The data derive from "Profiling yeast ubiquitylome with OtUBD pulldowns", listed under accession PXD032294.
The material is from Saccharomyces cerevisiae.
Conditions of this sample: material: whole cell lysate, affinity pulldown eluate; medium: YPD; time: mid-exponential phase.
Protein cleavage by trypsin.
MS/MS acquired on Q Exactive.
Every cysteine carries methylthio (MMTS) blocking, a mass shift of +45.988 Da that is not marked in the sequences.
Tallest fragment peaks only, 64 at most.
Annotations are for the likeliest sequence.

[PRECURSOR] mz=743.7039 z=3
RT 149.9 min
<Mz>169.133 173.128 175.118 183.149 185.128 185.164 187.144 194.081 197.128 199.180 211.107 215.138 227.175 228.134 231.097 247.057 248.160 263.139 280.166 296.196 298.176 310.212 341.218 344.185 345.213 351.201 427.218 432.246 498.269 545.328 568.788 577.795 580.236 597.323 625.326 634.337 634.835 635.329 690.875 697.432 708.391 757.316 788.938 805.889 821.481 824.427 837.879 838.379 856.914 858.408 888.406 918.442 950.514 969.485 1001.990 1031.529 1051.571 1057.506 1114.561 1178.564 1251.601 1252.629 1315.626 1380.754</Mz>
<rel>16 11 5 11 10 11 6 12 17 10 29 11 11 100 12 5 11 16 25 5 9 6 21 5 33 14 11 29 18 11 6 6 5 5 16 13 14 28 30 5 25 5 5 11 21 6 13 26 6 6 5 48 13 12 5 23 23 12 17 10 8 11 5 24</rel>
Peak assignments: 351.201 -> y3; 498.269 -> y4; 635.329 -> y5; 918.442 -> y8; 1031.529 -> y9; 1178.564 -> y10; 1315.626 -> y11; 837.879 -> y14++; 888.406 -> y15++; 228.134 -> b2; 341.218 -> b3; 1114.561 -> y10-CH4SO; 211.107 -> b2-NH3; 757.316 -> PCLHM[Oxidation]L internal; 838.379 -> y14++ isotope
Assignment: VQLLTPCLHM[Oxidation]LPADHFGFK
Probability: 0.99
Mods: oxidation on M10 | Theoretical neutral mass: 2228.0945 Da | Intensity explained: 38% | Cleavages seen: 11 of 18 | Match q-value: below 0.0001 | Protein match: Lysine--tRNA ligase, cytoplasmic (KRS1, P15180) | Residues: 206-224